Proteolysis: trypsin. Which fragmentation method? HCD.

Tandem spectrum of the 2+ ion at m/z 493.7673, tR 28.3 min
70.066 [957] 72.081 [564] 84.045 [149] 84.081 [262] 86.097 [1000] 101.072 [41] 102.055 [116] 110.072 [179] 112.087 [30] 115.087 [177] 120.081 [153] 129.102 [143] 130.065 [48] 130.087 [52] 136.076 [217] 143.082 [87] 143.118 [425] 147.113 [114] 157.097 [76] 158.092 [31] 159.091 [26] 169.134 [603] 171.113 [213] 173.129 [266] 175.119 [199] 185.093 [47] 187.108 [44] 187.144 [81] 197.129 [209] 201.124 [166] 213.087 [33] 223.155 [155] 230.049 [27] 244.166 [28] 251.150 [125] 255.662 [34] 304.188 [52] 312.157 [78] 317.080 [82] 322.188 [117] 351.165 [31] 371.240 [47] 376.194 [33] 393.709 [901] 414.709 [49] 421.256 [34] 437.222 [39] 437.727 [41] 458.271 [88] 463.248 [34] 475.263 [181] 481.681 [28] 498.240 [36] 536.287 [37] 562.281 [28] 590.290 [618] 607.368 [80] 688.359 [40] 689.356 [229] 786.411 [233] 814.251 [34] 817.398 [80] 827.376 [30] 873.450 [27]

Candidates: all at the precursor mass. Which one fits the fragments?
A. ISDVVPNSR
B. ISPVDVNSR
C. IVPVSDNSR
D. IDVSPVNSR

Answer: B, ISPVDVNSR. b and y ions with a match: 7 for A, 10 for B, 4 for C and 5 for D.

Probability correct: 99%
Peak identities: 86.097 immonium L/I | 70.066 immonium P | 393.709 y7 2+ | 590.290 y5 | 169.134 internal PV-CO | 72.081 immonium V | 173.129 a2 | 786.411 y7 | 689.356 y6 | 197.129 internal PV | 175.119 y1 | 475.263 y4 | 201.124 b2 | 312.157 internal PVD | 157.097 internal SP-CO | 185.093 internal SP | 437.727 y8 2+ M+1 | 437.222 y8 2+ | 376.194 y3 | 158.092 y1-NH3 | 112.087 immonium R-NH3 | 873.450 y8